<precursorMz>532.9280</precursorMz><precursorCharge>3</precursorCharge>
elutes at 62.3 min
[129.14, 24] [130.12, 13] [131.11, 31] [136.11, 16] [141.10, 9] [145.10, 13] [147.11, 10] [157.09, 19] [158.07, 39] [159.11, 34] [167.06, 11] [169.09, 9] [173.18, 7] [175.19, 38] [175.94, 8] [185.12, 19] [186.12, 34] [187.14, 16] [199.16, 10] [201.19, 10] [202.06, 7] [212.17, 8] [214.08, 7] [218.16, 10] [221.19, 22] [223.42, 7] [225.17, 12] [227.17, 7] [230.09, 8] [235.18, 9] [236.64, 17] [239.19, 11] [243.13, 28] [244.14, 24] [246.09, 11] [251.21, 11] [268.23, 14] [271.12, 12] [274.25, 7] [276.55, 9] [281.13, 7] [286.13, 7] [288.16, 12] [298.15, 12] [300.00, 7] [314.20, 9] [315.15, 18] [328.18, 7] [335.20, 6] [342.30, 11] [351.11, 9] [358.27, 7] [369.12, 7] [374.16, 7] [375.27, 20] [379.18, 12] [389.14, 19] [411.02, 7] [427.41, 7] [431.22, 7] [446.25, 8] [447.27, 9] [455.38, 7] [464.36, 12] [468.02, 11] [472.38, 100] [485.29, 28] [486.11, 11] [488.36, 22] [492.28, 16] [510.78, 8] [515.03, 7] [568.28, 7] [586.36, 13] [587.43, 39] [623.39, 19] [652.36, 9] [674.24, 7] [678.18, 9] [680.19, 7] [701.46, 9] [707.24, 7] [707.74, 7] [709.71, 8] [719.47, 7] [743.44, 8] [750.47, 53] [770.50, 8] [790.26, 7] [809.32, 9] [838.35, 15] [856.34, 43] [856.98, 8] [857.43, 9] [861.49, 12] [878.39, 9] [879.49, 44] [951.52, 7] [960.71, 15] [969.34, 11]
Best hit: GAIHLMGESNDPSLR (prob. 0.99)
Modified residues: none | Calculated monoisotopic mass: 1595.7726 Da | Intensity explained: 22% | Backbone bonds with an ion: 10 of 14 | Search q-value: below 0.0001 | Protein: 6-phosphogluconolactonase (AB1Y20_021701, A0AB34JKZ1) | Order not shown by the fragments: G1-A2, I3-H4, G7-S9
Ions assigned: 175.19 y1, 288.16 y2, 375.27 y3, 472.38 y4, 587.43 y5, 701.46 y6, 129.14 b2, 379.18 b4, 492.28 b5, 623.39 b6, 358.27 y3-17, 455.38 y4-17, 464.36 a5

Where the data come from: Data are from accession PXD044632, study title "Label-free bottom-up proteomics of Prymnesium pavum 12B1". The specimen is from Prymnesium parvum. Digest: trypsin. Peptides were fragmented with HCD and the spectra were recorded on Orbitrap Fusion. The fragment scans are low resolution (about ±0.5 m/z).